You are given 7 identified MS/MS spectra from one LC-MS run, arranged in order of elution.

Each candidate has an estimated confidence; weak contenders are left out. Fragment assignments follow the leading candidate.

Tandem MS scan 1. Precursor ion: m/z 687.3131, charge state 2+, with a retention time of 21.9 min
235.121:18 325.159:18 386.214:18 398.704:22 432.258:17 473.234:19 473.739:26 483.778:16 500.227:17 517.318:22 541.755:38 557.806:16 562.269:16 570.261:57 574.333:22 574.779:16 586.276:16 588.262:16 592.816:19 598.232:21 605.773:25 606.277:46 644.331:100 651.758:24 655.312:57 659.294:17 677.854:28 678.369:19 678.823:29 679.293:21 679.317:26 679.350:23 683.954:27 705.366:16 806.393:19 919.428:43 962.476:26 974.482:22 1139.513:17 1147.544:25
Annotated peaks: y4 (432.258) | y6 (644.331) | y8 (919.428) | y9²⁺ (541.755) | y10 (1139.513) | y10²⁺ (570.261) | y11²⁺ (605.773) | p-CH4SO²⁺ (655.312)
Putative peptide: YAGYQM(+15.99)PDGSIR
Conf.: very high
Close rivals: nothing close

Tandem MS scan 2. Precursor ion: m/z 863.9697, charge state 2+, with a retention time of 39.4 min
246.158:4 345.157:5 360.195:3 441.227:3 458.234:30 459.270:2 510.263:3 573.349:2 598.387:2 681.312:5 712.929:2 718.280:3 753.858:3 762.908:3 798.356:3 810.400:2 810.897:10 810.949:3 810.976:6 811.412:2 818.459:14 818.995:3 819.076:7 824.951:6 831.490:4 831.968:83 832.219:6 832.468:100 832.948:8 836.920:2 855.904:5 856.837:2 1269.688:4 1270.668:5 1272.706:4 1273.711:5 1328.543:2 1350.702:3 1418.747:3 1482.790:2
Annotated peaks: y2 (246.158) | y4 (458.234) | b3 (360.195) | b4 (459.270) | b11 (1269.688) | y12-NH3 (1350.702) | p-CH4SO²⁺ (831.968) | p-CH4SO²⁺ 13C (832.468)
Putative peptide: M(+15.99)LVVLLQANRDPDAR
Conf.: high
Close rivals: nothing close

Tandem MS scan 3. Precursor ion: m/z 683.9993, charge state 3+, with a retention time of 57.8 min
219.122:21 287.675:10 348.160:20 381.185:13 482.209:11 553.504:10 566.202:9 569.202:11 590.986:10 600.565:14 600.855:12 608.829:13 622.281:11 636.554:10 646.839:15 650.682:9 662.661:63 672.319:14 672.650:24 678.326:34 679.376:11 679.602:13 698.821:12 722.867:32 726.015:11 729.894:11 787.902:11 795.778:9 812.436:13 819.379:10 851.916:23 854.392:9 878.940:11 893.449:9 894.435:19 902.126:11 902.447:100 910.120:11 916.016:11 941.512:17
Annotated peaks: y5 (679.376) | y7 (941.512) | y9²⁺ (608.829) | y11²⁺ (722.867) | y13²⁺ (851.916) | y14²⁺ (902.447) | b3 (348.160) | y14-H2O²⁺ (893.449) | p-NH3³⁺ (678.326)
Putative peptide: M(+15.99)VTEEDIQFYVQEFKK
Conf.: high
Close rivals: nothing close

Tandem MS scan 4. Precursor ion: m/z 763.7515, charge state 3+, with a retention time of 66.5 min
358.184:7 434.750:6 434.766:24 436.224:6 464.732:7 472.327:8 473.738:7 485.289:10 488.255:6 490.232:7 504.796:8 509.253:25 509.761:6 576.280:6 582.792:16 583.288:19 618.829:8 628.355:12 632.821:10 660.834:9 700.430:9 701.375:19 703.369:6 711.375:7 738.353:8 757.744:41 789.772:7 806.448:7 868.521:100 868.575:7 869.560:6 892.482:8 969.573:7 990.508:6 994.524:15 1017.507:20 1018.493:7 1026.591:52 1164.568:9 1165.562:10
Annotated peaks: y4 (472.327) | y6 (700.430) | y8 (868.521) | y8²⁺ (434.766) | y9 (969.573) | y9²⁺ (485.289) | y10 (1026.591) | b5 (488.255) | b12 (1017.507) | b13 (1164.568) | y10-H2O²⁺ (504.796) | y12-NH3²⁺ (628.355) | y17-H2O²⁺ (806.448) | y19-H2O²⁺ (892.482) | y21-H2O²⁺ (994.524) | p-H2O³⁺ (757.744) | b13 13C (1165.562)
Putative peptide: AVIGM(+15.99)TAGATGAFVGTPAEVALIR
Conf.: high
Close rivals: nothing close

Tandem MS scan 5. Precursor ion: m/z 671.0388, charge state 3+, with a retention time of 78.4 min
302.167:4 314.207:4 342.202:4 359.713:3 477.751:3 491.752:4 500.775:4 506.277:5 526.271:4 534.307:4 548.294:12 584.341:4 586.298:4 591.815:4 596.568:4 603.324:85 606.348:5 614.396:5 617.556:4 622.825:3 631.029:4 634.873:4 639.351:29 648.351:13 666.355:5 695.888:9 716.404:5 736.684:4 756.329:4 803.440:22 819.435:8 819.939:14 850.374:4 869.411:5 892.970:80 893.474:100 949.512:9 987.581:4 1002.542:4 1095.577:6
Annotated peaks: y4 (506.277) | y5 (603.324) | y5²⁺ (302.167) | y6 (716.404) | y7 (803.440) | y15²⁺ (819.435) | y16²⁺ (892.970) | y17²⁺ (949.512) | b8 (869.411) | b9²⁺ (491.752) | b10 (1095.577) | b10²⁺ (548.294) | b12²⁺ (648.351) | y5-NH3 (586.298) | b12-H2O²⁺ (639.351) | b13-H2O²⁺ (695.888) | internal-LIS (314.207) | y15²⁺ 13C (819.939) | y16²⁺ 13C (893.474)
Putative peptide: LLFDGDAHILISIPSPFR
Conf.: very high
Close rivals: nothing close

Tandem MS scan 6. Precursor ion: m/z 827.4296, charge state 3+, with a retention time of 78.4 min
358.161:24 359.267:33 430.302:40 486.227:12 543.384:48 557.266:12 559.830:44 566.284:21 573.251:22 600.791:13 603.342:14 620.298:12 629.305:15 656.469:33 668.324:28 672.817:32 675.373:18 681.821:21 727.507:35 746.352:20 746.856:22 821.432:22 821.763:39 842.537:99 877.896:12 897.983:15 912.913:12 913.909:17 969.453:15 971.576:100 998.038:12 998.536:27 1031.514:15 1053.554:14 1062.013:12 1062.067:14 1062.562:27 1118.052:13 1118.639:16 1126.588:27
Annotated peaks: y3 (359.267) | y4 (430.302) | y5 (543.384) | y6 (656.469) | y7 (727.507) | y8 (842.537) | y9 (971.576) | y10 (1118.639) | y10²⁺ (559.830) | y11²⁺ (603.342) | y13²⁺ (675.373) | y17²⁺ (897.983) | y19²⁺ (998.038) | y20²⁺ (1062.067) | y21²⁺ (1126.588) | b3 (358.161) | b4 (486.227) | b5 (573.251) | b10²⁺ (566.284) | b13²⁺ (681.821) | b17²⁺ (912.913) | b18²⁺ (969.453) | b21²⁺ (1118.052) | y20-NH3²⁺ (1053.554) | b6-H2O (668.324) | b11-H2O²⁺ (600.791) | b12-H2O²⁺ (629.305) | b13-H2O²⁺ (672.817) | b14-H2O²⁺ (746.352) | p-H2O³⁺ (821.432) | p-NH3³⁺ (821.763) | b14-H2O²⁺ 13C (746.856) | y19²⁺ 13C (998.536) | y20²⁺ 13C (1062.562)
Putative peptide: DIEQSIKSETSGSFEDALLAIVK
Conf.: very high
Close rivals: nothing close

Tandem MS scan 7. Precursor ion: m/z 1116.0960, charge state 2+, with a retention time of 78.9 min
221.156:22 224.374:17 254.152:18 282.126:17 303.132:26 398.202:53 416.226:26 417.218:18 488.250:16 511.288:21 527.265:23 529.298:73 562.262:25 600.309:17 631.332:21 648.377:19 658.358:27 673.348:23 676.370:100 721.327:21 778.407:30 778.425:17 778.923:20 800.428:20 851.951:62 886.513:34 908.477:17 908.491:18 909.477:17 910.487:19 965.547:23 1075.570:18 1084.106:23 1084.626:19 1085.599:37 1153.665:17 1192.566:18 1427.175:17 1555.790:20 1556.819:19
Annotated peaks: y12²⁺ (673.348) | y14²⁺ (778.407) | y15²⁺ (851.951) | y16²⁺ (908.491) | b3 (303.132) | b5 (529.298) | b6 (676.370) | b8 (886.513) | b4-H2O (398.202) | b5-H2O (511.288) | b6-H2O (658.358) | b9-H2O (965.547) | a6 (648.377)
Putative peptide: NSTIIFPLPIDM(+15.99)LQAIM(+15.99)GPK
Conf.: high
Close rivals: nothing close

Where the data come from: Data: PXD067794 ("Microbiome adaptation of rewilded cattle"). organism=Bos taurus. The study examines the gut microbiome of a herd of rewilded cattle foraging on forest plants, grasses and seaweeds, using metagenomics, metaproteomics and plant DNA sequencing. Faecal samples from one collection period were analysed by metaproteomics to see which forages are digested and how microbial functions look. Conditions of this sample: material: feces; setting: rewilded free-ranging herd, forest and coastal foraging; extract: microbial cell protein, in-gel tryptic digest. The proteins underwent trypsin digestion. Which instrument? timsTOF Pro.